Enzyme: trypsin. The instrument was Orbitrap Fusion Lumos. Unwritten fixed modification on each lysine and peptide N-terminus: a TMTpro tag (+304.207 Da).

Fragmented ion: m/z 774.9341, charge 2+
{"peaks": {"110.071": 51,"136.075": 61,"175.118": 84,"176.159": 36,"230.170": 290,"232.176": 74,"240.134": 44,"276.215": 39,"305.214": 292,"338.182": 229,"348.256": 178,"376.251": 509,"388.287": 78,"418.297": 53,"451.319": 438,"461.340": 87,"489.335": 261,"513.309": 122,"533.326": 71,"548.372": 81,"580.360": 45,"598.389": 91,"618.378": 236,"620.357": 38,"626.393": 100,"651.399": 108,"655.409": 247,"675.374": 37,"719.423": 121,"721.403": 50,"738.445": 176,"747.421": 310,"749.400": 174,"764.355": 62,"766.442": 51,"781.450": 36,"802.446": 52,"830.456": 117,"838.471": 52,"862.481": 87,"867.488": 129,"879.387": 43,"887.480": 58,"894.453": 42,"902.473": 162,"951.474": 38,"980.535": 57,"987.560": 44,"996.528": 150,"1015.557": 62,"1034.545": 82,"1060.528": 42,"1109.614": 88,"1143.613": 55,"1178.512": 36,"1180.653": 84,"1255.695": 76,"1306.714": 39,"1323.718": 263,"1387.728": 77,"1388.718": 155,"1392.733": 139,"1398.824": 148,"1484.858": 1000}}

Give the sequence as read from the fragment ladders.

In neutral form, the 2+ precursor at m/z 774.9341 has a mass of 1547.854 Da.

y ions: C-terminus first, starting mass water plus a proton (19.018):
y1 451.319: +432.301 = K(+304.21)
y2 598.389: +147.070 = F
y3 655.409: +57.020 = G
y4 802.446: +147.037 = M(+15.99)
y6 1060.528: +258.082 = a gap consistent with E + E
From the last y ion to the whole peptide (MH+): 488.33 = maybe A + L/I, after taking off the terminal +304.21; order not shown

From the N-terminus, the b series, with one proton (1.007) as its origin:
b1 376.251: +375.244 = A with the terminal +304.21
b2 489.335: +113.084 = L/I
b3 618.378: +129.043 = E
b4 747.421: +129.043 = E
b5 894.453: +147.032 = M(+15.99)
b6 951.474: +57.021 = G
The whole peptide (MH+ - H2O) lies 579.38 above the last b ion, matching maybe F + K(+304.21); order not shown

The sequence assigned to this spectrum is AIEEM[Oxidation]GFK, and its computed mass is 1547.851 Da. Telling L from I takes more than these masses.

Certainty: confident
Peak assignments:
305.214  tag ion
348.256  a1
376.251  b1
451.319  y1
461.340  a2
489.335  b2
598.389  y2
618.378  b3
655.409  y3
719.423  a4
738.445  y4-CH4SO
747.421  b4
802.446  y4
830.456  b5-CH4SO
867.488  y5-CH4SO
887.480  b6-CH4SO
894.453  b5
951.474  b6
996.528  y6-CH4SO
1034.545  b7-CH4SO
1060.528  y6
1109.614  y7-CH4SO